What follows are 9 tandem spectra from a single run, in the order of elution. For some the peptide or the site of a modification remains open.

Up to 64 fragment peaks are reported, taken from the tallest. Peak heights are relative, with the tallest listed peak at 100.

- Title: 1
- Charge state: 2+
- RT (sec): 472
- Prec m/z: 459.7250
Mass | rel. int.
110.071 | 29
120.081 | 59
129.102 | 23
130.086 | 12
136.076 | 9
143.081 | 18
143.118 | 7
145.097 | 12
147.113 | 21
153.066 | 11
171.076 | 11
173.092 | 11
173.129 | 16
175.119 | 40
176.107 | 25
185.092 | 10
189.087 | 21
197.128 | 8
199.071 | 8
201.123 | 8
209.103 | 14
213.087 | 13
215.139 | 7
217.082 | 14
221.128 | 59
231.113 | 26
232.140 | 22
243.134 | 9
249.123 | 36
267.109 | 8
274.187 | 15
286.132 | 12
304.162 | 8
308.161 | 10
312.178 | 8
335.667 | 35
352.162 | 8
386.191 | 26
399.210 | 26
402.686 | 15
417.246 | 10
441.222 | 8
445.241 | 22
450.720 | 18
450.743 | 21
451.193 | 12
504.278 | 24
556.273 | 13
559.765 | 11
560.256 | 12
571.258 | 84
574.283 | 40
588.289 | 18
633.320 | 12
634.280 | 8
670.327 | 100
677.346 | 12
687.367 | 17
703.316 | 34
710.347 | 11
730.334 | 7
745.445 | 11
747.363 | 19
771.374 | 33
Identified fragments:
| m/z | ion |
|---|---|
| 110.071 | imm(H) |
| 120.081 | imm(F) |
| 129.102 | y1-H2O |
| 130.086 | y1-NH3 |
| 147.113 | y1 |
| 173.092 | y4-NH3++ |
| 209.103 | b2 |
| 450.720 | precursor-H2O++ |
| 710.347 | y7 |
Likeliest peptide: HANFSSAGK
How sure: likely

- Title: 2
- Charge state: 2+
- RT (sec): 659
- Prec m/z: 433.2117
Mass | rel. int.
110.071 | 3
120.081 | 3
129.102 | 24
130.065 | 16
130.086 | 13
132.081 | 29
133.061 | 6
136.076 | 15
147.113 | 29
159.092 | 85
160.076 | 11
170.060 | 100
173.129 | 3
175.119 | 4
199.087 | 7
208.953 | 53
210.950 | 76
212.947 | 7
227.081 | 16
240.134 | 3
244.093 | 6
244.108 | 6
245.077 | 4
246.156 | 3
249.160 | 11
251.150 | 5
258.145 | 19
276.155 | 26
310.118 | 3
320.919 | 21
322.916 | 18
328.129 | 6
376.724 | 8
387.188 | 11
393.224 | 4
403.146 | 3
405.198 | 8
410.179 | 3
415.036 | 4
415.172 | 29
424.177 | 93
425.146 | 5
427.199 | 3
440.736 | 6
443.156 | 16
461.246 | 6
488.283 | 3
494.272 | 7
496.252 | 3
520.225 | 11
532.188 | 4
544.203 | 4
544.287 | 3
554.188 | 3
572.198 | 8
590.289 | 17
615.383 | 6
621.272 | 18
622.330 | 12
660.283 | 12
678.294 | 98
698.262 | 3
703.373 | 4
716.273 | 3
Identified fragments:
| m/z | ion |
|---|---|
| 120.081 | imm(F) |
| 175.119 | y1 |
| 244.093 | b2 |
| 246.156 | y2 |
| 393.224 | y3 |
| 494.272 | y4 |
| 622.330 | y5 |
Likeliest peptide: DQQTFAR
How sure: probable
Modified residues: none
Formula: C36H56N12O13
Matched intensity: 4%
Bond coverage: 5 of 6
Protein match: Tumor necrosis factor receptor type 1-associated DEATH domain protein (TRADD, Q15628)
Order not fixed by the main ion series: D1-Q2
Another precursor seems to contribute: WGTDEEK (2+, m/z 432.69): y1 147.113, b2 244.108, y2 276.155, y3 405.198, y4 520.225, y5 621.272, y6 678.294

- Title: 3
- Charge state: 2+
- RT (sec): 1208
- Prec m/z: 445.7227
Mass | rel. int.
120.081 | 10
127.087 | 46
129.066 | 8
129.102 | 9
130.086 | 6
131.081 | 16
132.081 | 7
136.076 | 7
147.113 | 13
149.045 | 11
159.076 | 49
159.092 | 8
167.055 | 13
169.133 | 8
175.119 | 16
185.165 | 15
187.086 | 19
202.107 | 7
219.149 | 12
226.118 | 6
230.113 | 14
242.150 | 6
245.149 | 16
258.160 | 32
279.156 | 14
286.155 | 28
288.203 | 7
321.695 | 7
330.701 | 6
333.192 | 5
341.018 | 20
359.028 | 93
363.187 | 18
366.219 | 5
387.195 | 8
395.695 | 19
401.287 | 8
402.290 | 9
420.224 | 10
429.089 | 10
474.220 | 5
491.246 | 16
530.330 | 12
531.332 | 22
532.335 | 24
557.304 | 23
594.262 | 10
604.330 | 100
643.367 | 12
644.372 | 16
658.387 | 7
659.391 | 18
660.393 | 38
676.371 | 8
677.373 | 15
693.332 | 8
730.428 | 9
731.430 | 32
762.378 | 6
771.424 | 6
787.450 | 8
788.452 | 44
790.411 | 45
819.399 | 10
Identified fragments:
| m/z | ion |
|---|---|
| 129.066 | b2 |
| 129.102 | y1-H2O |
| 130.086 | y1-NH3 |
| 147.113 | y1 |
| 159.092 | imm(W) |
| 333.192 | y2 |
| 420.224 | y3 |
| 762.378 | y6 |
| 819.399 | y7 |
Likeliest peptide: AGNDISWK
How sure: probable
Modified residues: none
Formula: C39H59N11O13
Matched intensity: 7%
Bond coverage: 5 of 7
Protein match: Sialic acid-binding Ig-like lectin 7 (SIGLEC7, Q9Y286)
Order not fixed by the main ion series: N3-I5
Another precursor seems to contribute: TGAQELLR (2+, m/z 444.25): b2 159.076, y1 175.119, b3 230.113, y2 288.203, y3 401.287, y4 530.330, y5 658.387

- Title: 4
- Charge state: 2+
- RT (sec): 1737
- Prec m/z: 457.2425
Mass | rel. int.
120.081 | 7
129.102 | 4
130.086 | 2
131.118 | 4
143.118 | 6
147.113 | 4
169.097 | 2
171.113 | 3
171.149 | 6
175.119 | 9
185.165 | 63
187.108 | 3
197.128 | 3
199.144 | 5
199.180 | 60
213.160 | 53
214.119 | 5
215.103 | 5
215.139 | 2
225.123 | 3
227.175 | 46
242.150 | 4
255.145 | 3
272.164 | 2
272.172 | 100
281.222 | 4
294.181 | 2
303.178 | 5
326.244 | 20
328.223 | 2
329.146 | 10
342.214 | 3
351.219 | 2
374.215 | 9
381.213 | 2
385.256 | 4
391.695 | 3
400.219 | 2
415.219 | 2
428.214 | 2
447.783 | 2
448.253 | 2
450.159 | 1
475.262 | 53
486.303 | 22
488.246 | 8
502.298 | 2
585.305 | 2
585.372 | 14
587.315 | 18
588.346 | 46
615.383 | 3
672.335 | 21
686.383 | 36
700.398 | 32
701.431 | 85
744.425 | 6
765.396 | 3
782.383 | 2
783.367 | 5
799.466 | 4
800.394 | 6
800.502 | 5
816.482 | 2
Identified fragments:
| m/z | ion |
|---|---|
| 120.081 | imm(F) |
| 129.102 | y1-H2O |
| 130.086 | y1-NH3 |
| 147.113 | y1 |
| 225.123 | b2-NH3 |
| 242.150 | b2 |
| 294.181 | y2 |
| 381.213 | y3 |
| 391.695 | y7-H2O++ |
| 585.305 | y5 |
| 672.335 | y6 |
| 782.383 | y7-H2O |
| 783.367 | y7-NH3 |
| 800.394 | y7 |
Likeliest peptide: IQSGFSFK
How sure: probable
Modified residues: none
Formula: C43H64N10O12
Matched intensity: 8%
Bond coverage: 6 of 7
Protein match: Regulator of microtubule dynamics protein 3 (RMDN3, Q96TC7)
Order not fixed by the main ion series: G4-F5
Another precursor seems to contribute: GGVDVTLPR (2+, m/z 457.26): y1 175.119, b3 214.119, y2 272.172, b4 329.146, y3 385.256, b5 428.214, y4 486.303, y5 585.372, y6 700.398, y7 799.466

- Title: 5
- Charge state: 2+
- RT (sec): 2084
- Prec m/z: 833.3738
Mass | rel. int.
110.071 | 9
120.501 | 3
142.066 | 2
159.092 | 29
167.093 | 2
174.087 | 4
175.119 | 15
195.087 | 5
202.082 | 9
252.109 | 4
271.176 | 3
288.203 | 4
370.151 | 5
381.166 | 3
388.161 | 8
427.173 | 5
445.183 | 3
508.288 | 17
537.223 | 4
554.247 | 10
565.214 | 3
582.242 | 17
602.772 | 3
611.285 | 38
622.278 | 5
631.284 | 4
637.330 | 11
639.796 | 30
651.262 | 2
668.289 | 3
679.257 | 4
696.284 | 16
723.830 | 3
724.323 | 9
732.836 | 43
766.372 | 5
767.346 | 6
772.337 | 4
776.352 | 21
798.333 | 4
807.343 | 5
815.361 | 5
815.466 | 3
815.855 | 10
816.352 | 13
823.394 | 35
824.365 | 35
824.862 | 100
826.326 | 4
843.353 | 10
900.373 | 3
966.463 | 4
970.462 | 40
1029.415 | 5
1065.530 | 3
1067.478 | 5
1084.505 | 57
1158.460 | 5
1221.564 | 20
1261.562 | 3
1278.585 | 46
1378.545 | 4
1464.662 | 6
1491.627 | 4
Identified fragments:
| m/z | ion |
|---|---|
| 110.071 | imm(H) |
| 159.092 | imm(W) |
| 167.093 | int GH-CO |
| 174.087 | a2 |
| 175.119 | y1 |
| 195.087 | int GH |
| 202.082 | b2 |
| 252.109 | int HN |
| 271.176 | y2-NH3 |
| 288.203 | y2 |
| 370.151 | b3-H2O |
| 381.166 | int WGH |
| 388.161 | b3 |
| 427.173 | b4-H2O |
| 445.183 | b4 |
| 508.288 | y4 |
| 554.247 | a5 |
| 565.214 | b5-NH3 |
| 582.242 | b5 |
| 602.772 | y10-NH3++ |
| 611.285 | y10++ |
| 631.284 | y11-NH3++ |
| 637.330 | y5 |
| 639.796 | y11++ |
| 668.289 | a6 |
| 679.257 | b6-NH3 |
| 696.284 | b6 |
| 723.830 | y12-H2O++ |
| 724.323 | y12-NH3++ |
| 732.836 | y12++ |
| 766.372 | y6 |
| 767.346 | y13-H2O++ |
| 776.352 | y13++ |
| 815.361 | a7 |
| 823.394 | y7 |
| 824.365 | precursor-H2O++ |
| 824.862 | precursor-NH3++ |
| 826.326 | b7-NH3 |
| 843.353 | b7 |
| 900.373 | b8 |
| 970.462 | y8 |
| 1029.415 | b9 |
| 1067.478 | y9-NH3 |
| 1084.505 | y9 |
| 1158.460 | b10 |
| 1221.564 | y10 |
| 1261.562 | y11-NH3 |
| 1278.585 | y11 |
| 1378.545 | b12 |
| 1464.662 | y12 |
| 1491.627 | b13 |
Likeliest peptide: NSWGHNFGEEGYIR
How sure: confident
Modified residues: none
Formula: C74H100N22O23
Matched intensity: 92%
Bond coverage: 12 of 13
Protein match: Cathepsin S (CTSS, P25774)
Order not fixed by the main ion series: G11-Y12

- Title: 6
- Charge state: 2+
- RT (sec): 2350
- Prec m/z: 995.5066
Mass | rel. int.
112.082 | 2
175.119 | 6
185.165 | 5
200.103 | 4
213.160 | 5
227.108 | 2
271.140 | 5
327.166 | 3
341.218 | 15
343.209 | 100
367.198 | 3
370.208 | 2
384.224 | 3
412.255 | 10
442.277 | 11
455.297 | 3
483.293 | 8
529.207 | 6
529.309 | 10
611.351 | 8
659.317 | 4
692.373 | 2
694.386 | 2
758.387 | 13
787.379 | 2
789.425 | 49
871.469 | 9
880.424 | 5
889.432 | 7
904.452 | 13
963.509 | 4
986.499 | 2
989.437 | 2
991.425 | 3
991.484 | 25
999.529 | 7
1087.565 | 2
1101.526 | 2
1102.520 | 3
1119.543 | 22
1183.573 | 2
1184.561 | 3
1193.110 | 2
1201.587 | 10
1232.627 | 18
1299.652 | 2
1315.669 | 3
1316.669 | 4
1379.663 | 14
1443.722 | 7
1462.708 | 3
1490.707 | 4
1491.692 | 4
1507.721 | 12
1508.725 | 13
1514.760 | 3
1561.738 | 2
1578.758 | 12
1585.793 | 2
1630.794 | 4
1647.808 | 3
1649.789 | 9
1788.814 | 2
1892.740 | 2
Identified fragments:
| m/z | ion |
|---|---|
| 175.119 | y1 |
| 185.165 | a2 |
| 200.103 | int QA |
| 213.160 | b2 |
| 271.140 | int QAA |
| 341.218 | b3 |
| 343.209 | y3 |
| 370.208 | int VQAA |
| 412.255 | b4 |
| 442.277 | y4 |
| 455.297 | a5 |
| 483.293 | b5 |
| 529.309 | y5 |
| 611.351 | b6 |
| 692.373 | y6 |
| 694.386 | b7-CH4SO |
| 758.387 | b7 |
| 789.425 | y7 |
| 871.469 | b8 |
| 880.424 | y16-H2O++ |
| 889.432 | y16++ |
| 904.452 | y8 |
| 963.509 | precursor-CH4SO++ |
| 986.499 | precursor-H2O++ |
| 991.484 | y9 |
| 999.529 | b9 |
| 1101.526 | y10-H2O |
| 1102.520 | y10-NH3 |
| 1119.543 | y10 |
| 1183.573 | b11-H2O |
| 1184.561 | b11-NH3 |
| 1201.587 | b11 |
| 1232.627 | y11 |
| 1315.669 | y12-CH4SO |
| 1379.663 | y12 |
| 1443.722 | y13-CH4SO |
| 1490.707 | y13-NH3 |
| 1507.721 | y13 |
| 1508.725 | y13 isotope |
| 1514.760 | y14-CH4SO |
| 1561.738 | y14-NH3 |
| 1578.758 | y14 |
| 1585.793 | y15-CH4SO |
| 1647.808 | b15 |
| 1649.789 | y15 |
Likeliest peptide: LVQAAQM(ox)LQSDPYSVPAR
How sure: confident
Modified residues: oxidation on M7
Formula: C86H140N24O28S
Matched intensity: 89%
Bond coverage: 15 of 17
Protein match: Vinculin (VCL, P18206)
Order not fixed by the main ion series: L1-V2, P16-A17

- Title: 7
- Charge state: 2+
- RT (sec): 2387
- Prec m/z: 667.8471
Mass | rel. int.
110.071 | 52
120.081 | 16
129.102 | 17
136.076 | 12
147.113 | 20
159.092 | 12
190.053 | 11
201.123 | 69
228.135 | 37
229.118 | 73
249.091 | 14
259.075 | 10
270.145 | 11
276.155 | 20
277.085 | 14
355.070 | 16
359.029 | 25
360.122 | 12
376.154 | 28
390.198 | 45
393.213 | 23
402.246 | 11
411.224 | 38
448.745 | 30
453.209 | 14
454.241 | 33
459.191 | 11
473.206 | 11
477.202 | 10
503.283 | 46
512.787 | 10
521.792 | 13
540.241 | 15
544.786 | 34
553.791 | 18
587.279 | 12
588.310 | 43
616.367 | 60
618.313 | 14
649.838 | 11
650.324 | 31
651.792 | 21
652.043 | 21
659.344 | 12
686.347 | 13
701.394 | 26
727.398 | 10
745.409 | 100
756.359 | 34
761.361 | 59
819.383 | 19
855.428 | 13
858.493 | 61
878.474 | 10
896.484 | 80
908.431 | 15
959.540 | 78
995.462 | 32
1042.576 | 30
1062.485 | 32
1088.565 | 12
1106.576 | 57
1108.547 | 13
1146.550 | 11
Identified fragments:
| m/z | ion |
|---|---|
| 129.102 | y1-H2O |
| 147.113 | y1 |
| 201.123 | a2 |
| 228.135 | int LN |
| 229.118 | b2 |
| 249.091 | int M(ox)T |
| 259.075 | int EM(ox)-H2O |
| 276.155 | y2 |
| 277.085 | int EM(ox) |
| 376.154 | b3 |
| 390.198 | y3 |
| 459.191 | b4-H2O |
| 477.202 | b4 |
| 503.283 | y4 |
| 521.792 | y9-CH4SO++ |
| 544.786 | y9-H2O++ |
| 553.791 | y9++ |
| 616.367 | y5 |
| 618.313 | y10++ |
| 727.398 | y6-H2O |
| 745.409 | y6 |
| 858.493 | y7 |
| 959.540 | y8 |
| 1042.576 | y9-CH4SO |
| 1088.565 | y9-H2O |
| 1106.576 | y9 |
Likeliest peptide: VEM(ox)TLEILNEK
How sure: confident
Modified residues: oxidation on M3
Formula: C57H99N13O21S
Matched intensity: 51%
Bond coverage: 10 of 10
Protein match: Myoferlin (MYOF, Q9NZM1)
Order not fixed by the main ion series: none

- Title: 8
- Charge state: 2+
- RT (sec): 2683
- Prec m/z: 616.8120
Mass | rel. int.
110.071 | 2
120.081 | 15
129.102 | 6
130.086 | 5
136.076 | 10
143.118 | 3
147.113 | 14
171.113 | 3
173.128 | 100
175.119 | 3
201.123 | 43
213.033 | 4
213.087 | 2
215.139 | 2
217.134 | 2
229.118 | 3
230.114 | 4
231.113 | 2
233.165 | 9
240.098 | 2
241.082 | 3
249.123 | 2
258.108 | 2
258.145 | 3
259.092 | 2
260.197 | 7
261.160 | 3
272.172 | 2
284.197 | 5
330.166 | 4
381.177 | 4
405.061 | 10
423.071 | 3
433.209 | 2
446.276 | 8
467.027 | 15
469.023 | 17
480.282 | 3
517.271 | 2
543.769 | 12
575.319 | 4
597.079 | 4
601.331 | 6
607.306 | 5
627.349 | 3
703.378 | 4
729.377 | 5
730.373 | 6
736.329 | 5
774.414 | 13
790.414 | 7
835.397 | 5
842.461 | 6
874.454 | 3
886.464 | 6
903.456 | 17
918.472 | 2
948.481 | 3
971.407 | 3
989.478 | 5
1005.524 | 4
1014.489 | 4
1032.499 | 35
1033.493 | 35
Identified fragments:
| m/z | ion |
|---|---|
| 129.102 | y1-H2O |
| 130.086 | y1-NH3 |
| 147.113 | y1 |
| 173.128 | a2 |
| 201.123 | b2 |
| 230.114 | int QE-CO |
| 240.098 | int QE-H2O |
| 241.082 | int EE-H2O |
| 258.108 | int QE |
| 259.092 | int EE |
| 260.197 | y2 |
| 330.166 | b3 |
| 446.276 | y3 |
| 575.319 | y4 |
| 703.378 | y5 |
| 774.414 | y6 |
| 903.456 | y7 |
| 1014.489 | y8-H2O |
| 1032.499 | y8 |
Likeliest peptide: SLEEAQEWLK
How sure: confident
Modified residues: none
Formula: C55H85N13O19
Matched intensity: 52%
Bond coverage: 8 of 9
Protein match: Ethylmalonyl-CoA decarboxylase (ECHDC1, Q9NTX5)
Order not fixed by the main ion series: S1-L2

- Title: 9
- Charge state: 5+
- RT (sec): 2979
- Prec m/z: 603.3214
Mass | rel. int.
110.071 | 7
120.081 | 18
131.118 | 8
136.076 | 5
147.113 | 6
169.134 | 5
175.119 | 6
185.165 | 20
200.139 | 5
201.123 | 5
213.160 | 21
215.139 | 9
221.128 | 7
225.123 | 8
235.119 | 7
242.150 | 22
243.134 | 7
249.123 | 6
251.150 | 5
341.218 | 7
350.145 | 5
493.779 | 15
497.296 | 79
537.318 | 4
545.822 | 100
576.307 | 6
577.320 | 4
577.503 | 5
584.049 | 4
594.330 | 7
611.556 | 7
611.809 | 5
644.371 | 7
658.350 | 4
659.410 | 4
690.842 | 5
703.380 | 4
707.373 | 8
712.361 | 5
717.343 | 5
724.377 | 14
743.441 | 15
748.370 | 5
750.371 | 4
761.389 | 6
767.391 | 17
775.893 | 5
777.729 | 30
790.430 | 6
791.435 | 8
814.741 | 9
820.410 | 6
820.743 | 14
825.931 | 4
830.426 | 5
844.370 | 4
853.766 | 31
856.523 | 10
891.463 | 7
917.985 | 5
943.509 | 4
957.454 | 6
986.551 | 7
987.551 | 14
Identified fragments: none made
Likeliest peptide: no reliable match

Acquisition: organism=Homo sapiens. Conditions of this sample: material: PBMC-derived macrophages; treatment: IFN-gamma; dose: 10 ng/mL; time: 48 h; medium: RPMI-1640 with 5% human serum and M-CSF. The proteins underwent trypsin digestion. MS2 spectra: HCD, acquired on Orbitrap Exploris 480.